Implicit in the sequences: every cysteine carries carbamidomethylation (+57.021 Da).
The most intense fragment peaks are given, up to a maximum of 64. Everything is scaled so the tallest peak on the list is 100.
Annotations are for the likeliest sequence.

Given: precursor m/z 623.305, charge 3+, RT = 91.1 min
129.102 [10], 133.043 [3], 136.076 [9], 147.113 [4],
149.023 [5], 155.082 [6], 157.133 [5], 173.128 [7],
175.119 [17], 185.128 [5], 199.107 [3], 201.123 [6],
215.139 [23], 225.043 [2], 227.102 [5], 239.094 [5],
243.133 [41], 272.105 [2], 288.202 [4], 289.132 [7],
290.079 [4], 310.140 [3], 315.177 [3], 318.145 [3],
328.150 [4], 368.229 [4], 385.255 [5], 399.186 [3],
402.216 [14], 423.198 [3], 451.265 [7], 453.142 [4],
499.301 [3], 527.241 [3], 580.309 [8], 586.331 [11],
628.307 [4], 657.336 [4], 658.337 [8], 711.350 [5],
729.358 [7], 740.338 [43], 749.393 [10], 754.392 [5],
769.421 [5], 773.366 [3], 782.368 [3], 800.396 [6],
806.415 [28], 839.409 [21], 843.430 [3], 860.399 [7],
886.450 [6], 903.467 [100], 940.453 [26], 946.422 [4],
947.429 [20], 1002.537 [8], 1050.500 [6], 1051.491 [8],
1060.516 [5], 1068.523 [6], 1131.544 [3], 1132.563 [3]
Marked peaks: 175.119 -> y1 +R | 288.202 -> y2 +I | 451.265 -> y3 +Y | 580.309 -> y4 +E | 740.338 -> y5 +C | 839.409 -> y6 +V | 940.453 -> y7 +T | 289.132 -> b2 +CK | 402.216 -> b3 +I | 628.307 -> b5 +PE | 729.358 -> b6 +T | 800.396 -> b7 +A | 1050.500 -> y8-H2O | 1051.491 -> y8-NH3 | 272.105 -> b2-NH3 | 711.350 -> b6-H2O | 133.043 -> a1 | 310.140 -> internal PET-H2O | 328.150 -> internal PET | 399.186 -> internal PETA | 453.142 -> internal CEY | 136.076 -> imm Y
Assignment: CKIPETAQTVCEYIR
Reliability: very high
Calculated monoisotopic mass: 1866.8968 Da; Backbone bonds with an ion: 12 of 14; Measured neutral mass: 1866.893 Da; Residues the ladder does not order: C1-K2, P4-E5
Apparently also in the isolation window: LEVPGYSNPIR/2 at m/z 622.84, with 243.133 -> b2 | 385.255 -> y3 | 499.301 -> y4 | 586.331 -> y5 | 749.393 -> y6 | 806.415 -> y7 | 903.467 -> y8 | 1002.537 -> y9

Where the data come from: Origin (species): Schistosoma mansoni. The study maps the proteins of the esophagus and gut of adult Schistosoma mansoni to find vaccine candidates targeted by protective immunity. Dissected esophageal fragments and male heads were compared by shotgun proteomics with the posterior third of the male body, used as a reference proteome for relative quantification. Recorded for this sample: material: male posterior third (back end); time: adult, 45 days after mouse infection; sex: male. Proteolysis was carried out with trypsin.